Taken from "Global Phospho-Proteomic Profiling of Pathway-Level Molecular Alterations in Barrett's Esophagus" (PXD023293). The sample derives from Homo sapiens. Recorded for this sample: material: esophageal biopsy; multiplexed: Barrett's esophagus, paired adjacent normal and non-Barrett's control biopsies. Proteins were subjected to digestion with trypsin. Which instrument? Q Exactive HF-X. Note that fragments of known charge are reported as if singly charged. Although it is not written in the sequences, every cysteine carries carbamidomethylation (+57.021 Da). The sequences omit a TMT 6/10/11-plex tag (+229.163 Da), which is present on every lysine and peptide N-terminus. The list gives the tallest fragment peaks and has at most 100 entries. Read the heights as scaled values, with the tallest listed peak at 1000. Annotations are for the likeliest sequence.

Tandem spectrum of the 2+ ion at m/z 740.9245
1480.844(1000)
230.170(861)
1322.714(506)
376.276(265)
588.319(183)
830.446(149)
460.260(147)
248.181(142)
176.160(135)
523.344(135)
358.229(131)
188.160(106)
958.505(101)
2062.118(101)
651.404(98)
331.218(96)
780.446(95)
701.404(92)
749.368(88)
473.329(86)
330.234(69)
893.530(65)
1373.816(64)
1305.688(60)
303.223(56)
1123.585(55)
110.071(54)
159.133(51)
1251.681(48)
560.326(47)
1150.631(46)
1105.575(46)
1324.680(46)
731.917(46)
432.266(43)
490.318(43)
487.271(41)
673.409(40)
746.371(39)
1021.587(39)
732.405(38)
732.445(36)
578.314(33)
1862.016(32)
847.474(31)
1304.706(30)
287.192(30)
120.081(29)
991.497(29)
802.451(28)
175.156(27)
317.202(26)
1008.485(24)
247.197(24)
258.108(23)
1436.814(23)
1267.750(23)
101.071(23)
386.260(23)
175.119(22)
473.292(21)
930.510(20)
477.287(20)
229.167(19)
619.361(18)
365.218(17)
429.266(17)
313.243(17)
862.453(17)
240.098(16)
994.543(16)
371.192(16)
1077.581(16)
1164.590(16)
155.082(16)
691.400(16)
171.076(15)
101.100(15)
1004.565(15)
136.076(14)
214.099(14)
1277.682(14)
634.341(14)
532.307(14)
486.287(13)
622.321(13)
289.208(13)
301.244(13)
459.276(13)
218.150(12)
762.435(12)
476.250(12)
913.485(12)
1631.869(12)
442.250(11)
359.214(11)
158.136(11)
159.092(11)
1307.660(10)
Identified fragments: 376.276 -> y1 | 523.344 -> y2 | 651.404 -> y3 | 780.446 -> y4 | 893.530 -> y5 | 1021.587 -> y6 | 1150.631 -> y7 | 331.218 -> b1 | 460.260 -> b2 | 588.319 -> b3 | 701.404 -> b4 | 830.446 -> b5 | 958.505 -> b6 | 1105.575 -> b7 | 762.435 -> y4-H2O | 1004.565 -> y6-NH3 | 442.250 -> b2-H2O | 303.223 -> a1 | 432.266 -> a2 | 560.326 -> a3 | 673.409 -> a4 | 802.451 -> a5 | 930.510 -> a6 | 1077.581 -> a7 | 731.917 -> precursor-H2O++ | 732.405 -> precursor-NH3++ | 1480.844 -> precursor | 371.192 -> int EQL | 101.071 -> immonium Q | 120.081 -> immonium F | 230.170 -> cleaved tag
ID: TEQLEQFK
ID confidence: 0.99
Runners-up: none in contention
Formula: C61[13C]8H111N13[15N]2O20 | Theoretical neutral mass: 1479.8339 Da | Matched intensity: 58% | Cleavages seen: 7 of 7 | Source protein: Myosin-11 (MYH11, P35749) | Position in protein: 1209-1216 | Taxon: Homo sapiens | Termini: one end was not made by the enzyme